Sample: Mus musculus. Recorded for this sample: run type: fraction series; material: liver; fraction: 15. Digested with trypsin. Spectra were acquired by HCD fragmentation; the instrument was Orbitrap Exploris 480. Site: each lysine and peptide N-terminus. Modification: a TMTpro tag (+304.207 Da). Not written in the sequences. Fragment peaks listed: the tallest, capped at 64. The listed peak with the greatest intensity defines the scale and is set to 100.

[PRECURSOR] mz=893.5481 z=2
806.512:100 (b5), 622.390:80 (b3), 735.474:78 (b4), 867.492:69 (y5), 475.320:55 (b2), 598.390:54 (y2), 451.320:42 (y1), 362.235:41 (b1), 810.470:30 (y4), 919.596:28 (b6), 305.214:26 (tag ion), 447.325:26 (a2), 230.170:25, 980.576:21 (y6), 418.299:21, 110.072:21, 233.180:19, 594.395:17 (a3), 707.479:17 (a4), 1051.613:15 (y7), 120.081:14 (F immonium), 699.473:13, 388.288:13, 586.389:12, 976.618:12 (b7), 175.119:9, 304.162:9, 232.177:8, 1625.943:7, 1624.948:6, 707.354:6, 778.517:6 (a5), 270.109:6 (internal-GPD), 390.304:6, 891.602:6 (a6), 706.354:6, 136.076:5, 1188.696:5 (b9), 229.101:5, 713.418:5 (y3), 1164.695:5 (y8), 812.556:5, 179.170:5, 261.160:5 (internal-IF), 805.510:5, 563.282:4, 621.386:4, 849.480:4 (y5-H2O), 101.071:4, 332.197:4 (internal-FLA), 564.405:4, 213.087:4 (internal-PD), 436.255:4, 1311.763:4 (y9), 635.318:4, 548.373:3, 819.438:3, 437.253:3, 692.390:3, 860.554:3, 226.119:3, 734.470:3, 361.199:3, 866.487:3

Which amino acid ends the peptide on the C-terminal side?
Lysine, K.

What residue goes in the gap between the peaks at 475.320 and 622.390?
The gap equals 147.070 and corresponds to phenylalanine (F), which has a residue mass of 147.068.

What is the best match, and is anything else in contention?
{"GIFLAIGPDFK": 0.99}